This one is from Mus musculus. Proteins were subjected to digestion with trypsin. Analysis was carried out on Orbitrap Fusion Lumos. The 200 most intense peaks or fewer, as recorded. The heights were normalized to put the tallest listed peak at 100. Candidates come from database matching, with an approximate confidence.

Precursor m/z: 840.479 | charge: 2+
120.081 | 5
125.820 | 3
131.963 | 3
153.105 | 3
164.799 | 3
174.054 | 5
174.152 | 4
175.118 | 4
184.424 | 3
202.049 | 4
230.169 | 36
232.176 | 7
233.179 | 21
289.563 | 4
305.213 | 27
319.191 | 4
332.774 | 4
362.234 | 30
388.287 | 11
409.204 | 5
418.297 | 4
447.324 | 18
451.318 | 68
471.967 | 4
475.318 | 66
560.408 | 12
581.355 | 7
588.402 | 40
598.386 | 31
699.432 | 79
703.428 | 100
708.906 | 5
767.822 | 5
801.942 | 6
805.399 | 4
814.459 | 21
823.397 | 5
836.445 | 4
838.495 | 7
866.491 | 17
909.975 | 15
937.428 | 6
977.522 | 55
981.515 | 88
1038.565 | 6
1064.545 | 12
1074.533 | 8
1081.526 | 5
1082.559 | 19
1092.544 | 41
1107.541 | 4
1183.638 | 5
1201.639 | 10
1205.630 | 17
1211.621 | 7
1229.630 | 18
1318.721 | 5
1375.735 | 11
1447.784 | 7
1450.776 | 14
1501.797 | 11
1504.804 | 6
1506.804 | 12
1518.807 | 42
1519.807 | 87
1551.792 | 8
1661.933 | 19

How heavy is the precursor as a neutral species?
1678.943 Da, i.e. (m/z − 1.00728) × 2.

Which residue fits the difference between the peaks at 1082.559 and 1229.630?
Spacing 147.071 -> phenylalanine (F), residue mass 147.068.

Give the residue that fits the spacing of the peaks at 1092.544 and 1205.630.
The gap comes to 113.086. The residue that fits is leucine or isoleucine (L/I), residue mass 113.084.

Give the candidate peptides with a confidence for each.
- [TMTpro]-GLIDYDTFK[TMTpro]: 0.99

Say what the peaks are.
[(451.318, "y1"), (598.386, "y2"), (699.432, "y3"), (814.459, "y4"), (977.522, "y5"), (1092.544, "y6"), (1205.630, "y7"), (1318.721, "y8"), (362.234, "b1"), (475.318, "b2"), (588.402, "b3"), (703.428, "b4"), (866.491, "b5"), (981.515, "b6"), (1082.559, "b7"), (1229.630, "b8"), (581.355, "y2-NH3"), (1074.533, "y6-H2O"), (1064.545, "b7-H2O"), (1211.621, "b8-H2O"), (447.324, "a2"), (560.408, "a3"), (838.495, "a5"), (1201.639, "a8"), (120.081, "imm(F)"), (305.213, "tag ion")]

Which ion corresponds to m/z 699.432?
The identity of the m/z 699.432 peak is y3: the last 3 residues (TFK), charge 1+.

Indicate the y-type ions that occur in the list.
y1, y2, y3, y4, y5, y6, y7 and y8.

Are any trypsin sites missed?
Missed cleavages: none.